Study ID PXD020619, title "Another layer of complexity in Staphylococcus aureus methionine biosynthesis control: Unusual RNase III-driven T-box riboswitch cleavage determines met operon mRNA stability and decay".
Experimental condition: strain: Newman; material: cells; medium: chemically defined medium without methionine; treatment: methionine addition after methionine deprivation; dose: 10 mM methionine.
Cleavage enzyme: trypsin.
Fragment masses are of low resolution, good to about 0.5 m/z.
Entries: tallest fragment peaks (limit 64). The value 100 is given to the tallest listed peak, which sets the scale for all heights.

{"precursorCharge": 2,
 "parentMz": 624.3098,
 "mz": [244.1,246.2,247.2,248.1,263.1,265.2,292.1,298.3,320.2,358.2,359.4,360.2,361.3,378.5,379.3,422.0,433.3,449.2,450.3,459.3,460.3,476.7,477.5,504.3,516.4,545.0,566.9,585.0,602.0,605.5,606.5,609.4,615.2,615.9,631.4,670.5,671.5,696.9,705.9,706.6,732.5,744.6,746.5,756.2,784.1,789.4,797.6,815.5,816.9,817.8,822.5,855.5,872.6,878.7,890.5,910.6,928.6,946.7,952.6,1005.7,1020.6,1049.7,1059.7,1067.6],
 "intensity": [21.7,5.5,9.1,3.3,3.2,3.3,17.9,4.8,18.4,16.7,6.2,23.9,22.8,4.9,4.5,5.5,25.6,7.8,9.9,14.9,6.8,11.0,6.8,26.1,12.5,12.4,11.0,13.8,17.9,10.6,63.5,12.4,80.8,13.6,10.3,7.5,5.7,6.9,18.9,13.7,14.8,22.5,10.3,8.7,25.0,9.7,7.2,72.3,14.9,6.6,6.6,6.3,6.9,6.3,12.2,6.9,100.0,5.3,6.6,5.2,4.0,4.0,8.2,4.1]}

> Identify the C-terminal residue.
Lysine, symbol K.

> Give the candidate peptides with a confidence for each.
(+57.02)-MMIALDGTPNK
Certainty: 90%

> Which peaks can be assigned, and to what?
b2 at 320.2, y3 at 358.2, b3 at 433.3, y4 at 459.3, b4 at 504.3, y5 at 516.4, precursor-H2O^2 at 615.2, y6 at 631.4, b6 at 732.5, y7 at 744.6, b7 at 789.4, y8-H2O at 797.6, y8 at 815.5, b8-H2O at 872.6, b8 at 890.5, y9-H2O at 910.6, y9 at 928.6, y10 at 1059.7

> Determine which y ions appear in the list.
y3, y4, y5, y6, y7, y8, y9 and y10.

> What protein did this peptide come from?
Enolase (eno, A6QF85), residues 95 to 105.

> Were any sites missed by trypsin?
No missed sites.